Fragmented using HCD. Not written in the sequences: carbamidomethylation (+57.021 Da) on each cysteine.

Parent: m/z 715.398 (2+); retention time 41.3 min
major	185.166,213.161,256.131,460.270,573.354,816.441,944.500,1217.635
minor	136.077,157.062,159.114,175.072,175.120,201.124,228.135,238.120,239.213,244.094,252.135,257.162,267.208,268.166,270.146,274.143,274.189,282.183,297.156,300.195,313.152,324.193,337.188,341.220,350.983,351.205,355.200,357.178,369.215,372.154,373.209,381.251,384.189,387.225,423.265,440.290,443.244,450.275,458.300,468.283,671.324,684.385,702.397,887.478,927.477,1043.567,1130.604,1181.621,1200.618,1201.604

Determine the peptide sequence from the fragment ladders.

The precursor appears at m/z 715.398 with charge 2+; its neutral mass is 1428.781 Da.

y ladder (C-terminus first), start = water + proton (19.018):
y1 175.120: +156.102 = R
y2 274.189: +99.069 = V
y3 460.270: +186.081 = W
y4 573.354: +113.084 = L/I
y5 702.397: +129.043 = E
y6 816.441: +114.044 = N
y7 887.478: +71.037 = A
y8 944.500: +57.022 = G
y9 1043.567: +99.067 = V
y10 1130.604: +87.037 = S
y11 1217.635: +87.031 = S
Between the last y ion and the whole peptide (MH+): 212.15 = possibly L/I + V

For the b series, read from the N-terminus and start from a proton (1.007):
b2 213.161: +212.154 = possibly L/I + V
b3 300.195: +87.034 = S
b4 387.225: +87.030 = S

Together the steps give {212.154}SSVGANELWVR, with each open stretch written as its mass. Mass does not tell L from I, so L stands for either.

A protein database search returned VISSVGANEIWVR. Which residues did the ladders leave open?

The gap of 212.154 is VI, calculated 212.152.
Whole peptide: calculated 1428.773 Da, measured 1428.781.

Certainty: 99%
Ions assigned:
m/z 175.120: y1+
m/z 274.189: y2+
m/z 460.270: y3+
m/z 573.354: y4+
m/z 702.397: y5+
m/z 816.441: y6+
m/z 887.478: y7+
m/z 944.500: y8+
m/z 1043.567: y9+
m/z 1130.604: y10+
m/z 1217.635: y11+
m/z 213.161: b2+
m/z 300.195: b3+
m/z 387.225: b4+
m/z 257.162: y2-NH3+
m/z 443.244: y3-NH3+
m/z 684.385: y5-H2O+
m/z 927.477: y8-NH3+
m/z 1200.618: y11-NH3+
m/z 282.183: b3-H2O+
m/z 369.215: b4-H2O+
m/z 468.283: b5-H2O+
m/z 185.166: a2+
m/z 157.062: internal-SS-H2O
m/z 175.072: internal-SS
m/z 201.124: internal-IS
m/z 228.135: internal-VGA
m/z 244.094: internal-NE
m/z 256.131: internal-SSV-H2O
m/z 274.143: internal-SSV
m/z 357.178: internal-NEI
m/z 372.154: internal-GANE